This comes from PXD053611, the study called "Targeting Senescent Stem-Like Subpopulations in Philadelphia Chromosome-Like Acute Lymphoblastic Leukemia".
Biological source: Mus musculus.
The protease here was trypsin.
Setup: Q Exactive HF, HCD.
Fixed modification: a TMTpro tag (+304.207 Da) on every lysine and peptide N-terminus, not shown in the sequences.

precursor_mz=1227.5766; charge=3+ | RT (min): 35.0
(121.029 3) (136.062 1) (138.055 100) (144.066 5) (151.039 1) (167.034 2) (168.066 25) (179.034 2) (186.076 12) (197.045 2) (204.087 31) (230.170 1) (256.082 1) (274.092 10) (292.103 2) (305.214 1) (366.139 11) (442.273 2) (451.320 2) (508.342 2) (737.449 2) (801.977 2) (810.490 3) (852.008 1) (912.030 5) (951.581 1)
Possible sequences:
1) HNLTITQGK with an N-glycan of about 2061 Da, composition not settled (90%)
Precursor neutral mass: 3679.708 Da
Fragment assignments:
138.055	HexNAc fragment oxonium
144.066	HexNAc fragment oxonium
168.066	HexNAc-2H2O oxonium
186.076	HexNAc-H2O oxonium
204.087	HexNAc oxonium
305.214	intact tag
366.139	HexHexNAc oxonium
442.273	b_1
451.320	y_1
508.342	y_2
737.449	y_4
810.490	Y0 2+
912.030	Y1 2+
951.581	y_6